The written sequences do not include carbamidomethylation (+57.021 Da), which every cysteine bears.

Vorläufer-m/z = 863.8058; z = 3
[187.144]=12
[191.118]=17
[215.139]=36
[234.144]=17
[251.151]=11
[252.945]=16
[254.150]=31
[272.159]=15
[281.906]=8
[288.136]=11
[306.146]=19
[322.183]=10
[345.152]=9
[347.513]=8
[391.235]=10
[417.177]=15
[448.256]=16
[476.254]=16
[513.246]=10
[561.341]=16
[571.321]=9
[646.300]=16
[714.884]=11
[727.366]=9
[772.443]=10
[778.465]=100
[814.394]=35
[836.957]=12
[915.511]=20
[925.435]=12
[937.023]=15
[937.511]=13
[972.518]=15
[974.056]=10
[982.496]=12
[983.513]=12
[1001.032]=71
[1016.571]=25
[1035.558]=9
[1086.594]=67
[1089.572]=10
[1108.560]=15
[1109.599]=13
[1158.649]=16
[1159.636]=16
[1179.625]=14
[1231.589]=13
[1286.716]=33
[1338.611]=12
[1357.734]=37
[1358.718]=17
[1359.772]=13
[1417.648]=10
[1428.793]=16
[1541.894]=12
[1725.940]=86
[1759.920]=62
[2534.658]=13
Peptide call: LTGFGIGALSMLAAQAATHPFLVFR - 0.99
Modifications: none
Chemical formula: C121H189N31O30S
Share of listed intensity explained: 53%
Cleavages seen: 16 of 24
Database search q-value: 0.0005
From protein: Solute carrier family 25 member 46 (NEMVEDRAFT_v1g192992, A7SSC5)
Organism: Nematostella vectensis
Residues the ladder does not order: L1-T2, F4-G5, M11-L12, P20-V23, F24-R25
Interpreted peaks: 187.144 -> a2, 215.139 -> b2, 254.150 -> b3-H2O, 272.159 -> b3, 288.136 -> internal TGF-H2O, 306.146 -> internal TGF, 322.183 -> y2, 448.256 -> a5, 476.254 -> b5, 571.321 -> b6-H2O, 714.884 -> y13^2, 778.465 -> y6, 836.957 -> y15^2, 915.511 -> y7, 937.023 -> y17^2, 972.518 -> y18^2, 1001.032 -> y19^2, 1016.571 -> y8, 1158.649 -> y10, 1159.636 -> y22^2, 1179.625 -> y23-NH3^2, 1286.716 -> y11, 1357.734 -> y12, 1428.793 -> y13, 1759.920 -> y16

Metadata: Sample source (organism): Nematostella vectensis. Protease for the digest: trypsin. Instrument of acquisition: Q Exactive. The peak lists were processed by MaxQuant, which moves fragments of known charge to their 1+ m/z.